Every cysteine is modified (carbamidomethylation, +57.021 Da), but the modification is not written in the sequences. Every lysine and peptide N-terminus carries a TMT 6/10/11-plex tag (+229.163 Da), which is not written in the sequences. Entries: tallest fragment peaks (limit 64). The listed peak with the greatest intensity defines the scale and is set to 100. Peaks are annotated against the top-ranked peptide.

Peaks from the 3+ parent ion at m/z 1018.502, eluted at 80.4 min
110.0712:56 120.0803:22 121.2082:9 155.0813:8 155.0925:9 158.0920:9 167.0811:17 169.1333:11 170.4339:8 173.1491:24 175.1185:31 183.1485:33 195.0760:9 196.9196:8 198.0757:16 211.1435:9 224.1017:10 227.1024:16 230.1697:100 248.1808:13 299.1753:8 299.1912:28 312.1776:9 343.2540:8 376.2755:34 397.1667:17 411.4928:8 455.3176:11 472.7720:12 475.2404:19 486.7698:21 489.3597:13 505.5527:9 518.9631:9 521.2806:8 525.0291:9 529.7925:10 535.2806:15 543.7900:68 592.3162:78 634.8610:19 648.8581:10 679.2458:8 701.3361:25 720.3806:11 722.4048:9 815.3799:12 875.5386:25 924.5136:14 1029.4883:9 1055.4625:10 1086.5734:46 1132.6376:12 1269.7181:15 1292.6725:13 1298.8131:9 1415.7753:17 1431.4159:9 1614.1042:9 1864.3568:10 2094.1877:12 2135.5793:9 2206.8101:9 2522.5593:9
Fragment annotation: 230.1697 -> intact tag, 592.3162 -> b8^2+, 543.7900 -> b7^2+, 110.0712 -> H immonium, 1086.5734 -> b7, 175.1185 -> y1, 701.3361 -> y5, 120.0803 -> F immonium, 486.7698 -> b6^2+, 475.2404 -> y3, 535.2806 -> b7-NH3^2+, 815.3799 -> y6, 648.8581 -> b9^2+, 312.1776 -> y2, 158.0920 -> y1-NH3, 343.2540 -> b1
Proposed sequence: LRSEQENPLFPIY[Phospho]ENVNPEYHR - 0.90
Modified residues: phosphorylation on Y13 | Backbone bonds with an ion: 10 of 21 | From protein: Receptor-type tyrosine-protein phosphatase beta (PTPRB, P23467) | Precursor neutral mass: 3052.484 Da | Stretches of unproven order: R2-E6, F10-V16, P18-E19

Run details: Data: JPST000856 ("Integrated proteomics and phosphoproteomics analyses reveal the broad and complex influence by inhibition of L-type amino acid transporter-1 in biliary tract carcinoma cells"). Organism of origin: Homo sapiens. The sample: strain: HuCCT1; material: biliary tract cancer cells; extract: IMAC phosphopeptide enrichment. Protease used: trypsin. Instrument | Q Exactive.